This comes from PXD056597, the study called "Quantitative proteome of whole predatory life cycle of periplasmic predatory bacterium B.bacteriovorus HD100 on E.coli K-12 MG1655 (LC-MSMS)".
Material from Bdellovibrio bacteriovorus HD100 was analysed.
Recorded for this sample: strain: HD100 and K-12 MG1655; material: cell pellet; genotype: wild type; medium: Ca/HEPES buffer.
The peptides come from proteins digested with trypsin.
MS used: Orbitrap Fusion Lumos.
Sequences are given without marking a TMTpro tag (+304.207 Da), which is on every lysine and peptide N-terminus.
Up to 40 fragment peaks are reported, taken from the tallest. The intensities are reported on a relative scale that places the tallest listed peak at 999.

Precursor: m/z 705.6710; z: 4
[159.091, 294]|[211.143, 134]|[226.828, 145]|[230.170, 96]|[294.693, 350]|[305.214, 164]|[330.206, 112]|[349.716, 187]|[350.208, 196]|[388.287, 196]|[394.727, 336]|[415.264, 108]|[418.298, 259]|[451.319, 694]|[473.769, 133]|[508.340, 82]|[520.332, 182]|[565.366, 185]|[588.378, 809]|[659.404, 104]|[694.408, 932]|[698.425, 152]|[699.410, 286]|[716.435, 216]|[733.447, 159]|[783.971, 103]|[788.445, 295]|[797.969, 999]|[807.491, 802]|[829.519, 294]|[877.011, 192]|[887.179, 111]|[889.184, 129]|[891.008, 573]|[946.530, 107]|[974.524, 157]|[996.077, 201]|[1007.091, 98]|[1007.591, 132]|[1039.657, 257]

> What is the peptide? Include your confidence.
LFEIPEKEWPIIQHK - 99%

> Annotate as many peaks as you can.
797.969 -> b8^2; 694.408 -> b3; 588.378 -> y2; 807.491 -> b4; 451.319 -> y1; 891.008 -> b9^2; 294.693 -> y2^2; 788.445 -> int. PEKE; 159.091 -> immonium W; 829.519 -> y4; 699.410 -> y3-NH3; 418.298 -> b1; 1039.657 -> y6; 716.435 -> y3; 996.077 -> b11^2; 350.208 -> y3-NH3^2; 565.366 -> b2; 520.332 -> y6^2; 305.214 -> whole tag; 733.447 -> b7^2; 974.524 -> int. PEKEW; 698.425 -> y3-H2O; 211.143 -> int. IP; 1007.591 -> y11^2 13C; 415.264 -> y4^2; 659.404 -> int. PEK; 1007.091 -> y11^2

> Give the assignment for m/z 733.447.
The m/z 733.447 peak is b7^2, meaning the first 7 residues (LFEIPEK), charge 2+.

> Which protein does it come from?
Gamma-glutamylcyclotransferase (Bd1350, Q6MNB0), residues 90 to 104.

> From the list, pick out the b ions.
b1, b2, b3, b4, b7, b8, b9 and b11.